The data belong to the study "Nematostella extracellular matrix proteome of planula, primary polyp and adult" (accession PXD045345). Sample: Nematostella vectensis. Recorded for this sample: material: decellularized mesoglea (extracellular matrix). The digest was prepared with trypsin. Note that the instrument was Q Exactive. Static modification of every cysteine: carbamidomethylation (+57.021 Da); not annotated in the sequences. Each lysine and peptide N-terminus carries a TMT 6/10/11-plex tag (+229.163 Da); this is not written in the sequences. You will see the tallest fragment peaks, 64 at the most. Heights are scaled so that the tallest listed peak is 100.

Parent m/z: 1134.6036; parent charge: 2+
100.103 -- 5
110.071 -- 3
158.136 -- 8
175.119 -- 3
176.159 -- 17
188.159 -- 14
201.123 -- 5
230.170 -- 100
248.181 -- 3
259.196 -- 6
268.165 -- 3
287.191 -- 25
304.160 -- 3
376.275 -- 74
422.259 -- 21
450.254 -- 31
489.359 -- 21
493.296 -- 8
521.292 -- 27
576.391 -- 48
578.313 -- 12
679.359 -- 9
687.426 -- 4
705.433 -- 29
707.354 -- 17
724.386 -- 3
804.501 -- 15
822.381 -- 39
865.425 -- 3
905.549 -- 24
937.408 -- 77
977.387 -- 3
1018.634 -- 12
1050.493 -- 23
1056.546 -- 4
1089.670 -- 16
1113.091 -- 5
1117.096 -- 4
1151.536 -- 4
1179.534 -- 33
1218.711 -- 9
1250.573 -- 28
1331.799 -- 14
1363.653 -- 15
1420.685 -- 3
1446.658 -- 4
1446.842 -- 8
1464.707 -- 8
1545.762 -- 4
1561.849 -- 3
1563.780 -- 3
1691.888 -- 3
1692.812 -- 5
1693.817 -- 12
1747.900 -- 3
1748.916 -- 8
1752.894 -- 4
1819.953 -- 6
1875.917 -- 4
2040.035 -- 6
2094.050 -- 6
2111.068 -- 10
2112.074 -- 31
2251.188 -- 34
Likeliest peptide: GYAGEDDIEALTVESLK
P(correct): 0.99
Competing matches: n/a
Calculated monoisotopic mass: 2267.1939 Da
Precursor mass error: -0.5 ppm
Bond coverage: 16 of 16
Organism: Nematostella vectensis
Order not fixed by the main ion series: none
Assignments:
230.17 → cleaved tag
937.41 → b7
376.28 → y1
576.39 → y3
822.38 → b6
1179.53 → b9
450.25 → b2
705.43 → y4
1250.57 → b10
521.29 → b3
287.19 → b1
905.55 → y6
1050.49 → b8
489.36 → y2
422.26 → a2
707.35 → b5
1089.67 → y8
1363.65 → b11
804.50 → y5
1331.80 → y10
1018.63 → y7
578.31 → b4
1218.71 → y9
679.36 → a5
493.30 → a3
1464.71 → b12
259.20 → a1
1692.81 → b14
201.12 → int(TV)
1545.76 → b13-H2O
687.43 → y4-H2O
1151.54 → a9
1563.78 → b13
1561.85 → y12
1747.90 → y14